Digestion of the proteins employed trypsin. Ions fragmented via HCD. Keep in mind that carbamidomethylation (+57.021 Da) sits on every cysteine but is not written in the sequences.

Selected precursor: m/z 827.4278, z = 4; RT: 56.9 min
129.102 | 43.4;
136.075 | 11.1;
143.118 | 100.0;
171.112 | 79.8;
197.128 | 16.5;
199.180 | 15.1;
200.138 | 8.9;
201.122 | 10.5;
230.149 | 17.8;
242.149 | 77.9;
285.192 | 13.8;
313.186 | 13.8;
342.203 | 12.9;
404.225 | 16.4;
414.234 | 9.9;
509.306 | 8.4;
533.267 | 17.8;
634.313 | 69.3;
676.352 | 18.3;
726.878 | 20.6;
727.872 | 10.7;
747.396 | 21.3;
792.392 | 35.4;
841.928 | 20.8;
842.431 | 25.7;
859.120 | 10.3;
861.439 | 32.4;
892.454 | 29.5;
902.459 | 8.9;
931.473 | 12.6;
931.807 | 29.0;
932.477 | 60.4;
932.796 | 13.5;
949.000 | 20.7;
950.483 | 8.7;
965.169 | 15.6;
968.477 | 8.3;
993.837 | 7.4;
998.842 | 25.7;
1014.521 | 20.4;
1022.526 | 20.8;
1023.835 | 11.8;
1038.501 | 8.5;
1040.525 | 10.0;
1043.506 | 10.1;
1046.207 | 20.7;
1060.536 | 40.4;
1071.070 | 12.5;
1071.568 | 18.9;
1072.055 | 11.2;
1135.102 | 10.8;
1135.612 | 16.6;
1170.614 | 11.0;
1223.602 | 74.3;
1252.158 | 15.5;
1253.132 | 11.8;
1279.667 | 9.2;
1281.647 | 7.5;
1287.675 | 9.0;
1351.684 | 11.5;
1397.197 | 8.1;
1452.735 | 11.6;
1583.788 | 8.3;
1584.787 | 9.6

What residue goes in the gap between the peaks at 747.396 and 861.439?
A gap of 114.043 fits asparagine (N), residue mass 114.043.

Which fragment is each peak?
* 404.225 = y3 +TQR
* 533.267 = y4 +E
* 634.313 = y5 +T
* 747.396 = y6 +I
* 861.439 = y7 +N
* 932.477 = y8 +A
* 1060.536 = y9 +Q
* 1223.602 = y10 +Y
* 1351.684 = y11 +K
* 676.352 = y11++
* 1452.735 = y12 +T
* 726.878 = y12++
* 1583.788 = y13 +M
* 792.392 = y13++
* 841.928 = y14++ +V
* 892.454 = y15++ +T
* 949.000 = y16++ +L
* 1014.521 = y17++ +M
* 1071.070 = y18++ +L
* 1135.102 = y19++ +K
* 1170.614 = y20++ +A
* 1252.158 = y21++ +Y
* 1287.675 = y22++ +A
* 902.459 = y23+++ +M
* 931.473 = y24+++ +S
* 965.169 = y25+++ +T
* 998.842 = y26+++ +T
* 1022.526 = y27+++ +A
* 1046.207 = y28+++ +A
* 171.112 = b2 +GL
* 242.149 = b3 +A
* 313.186 = b4 +A
* 414.234 = b5 +T
* 1038.501 = b11
* 1279.667 = b13 +KL
* 968.477 = b27+++
* 1043.506 = y9-NH3
* 143.118 = a2
* 285.192 = a4
* 200.138 = internal AK
* 201.122 = internal TV
* 230.149 = internal TK
* 136.075 = immonium Y
* 842.431 = y14++ isotope
* 931.807 = y24+++ isotope
* 1071.568 = y18++ isotope
* 1135.612 = y19++ isotope
* 1584.787 = y13 isotope

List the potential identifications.
GLAATTSMAYAKLMLTVMTKYQANITETQR (0.99)

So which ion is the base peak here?
The peak at m/z 143.118 is assigned to a2, which represents the first 2 residues (GL), charge 1+, minus CO.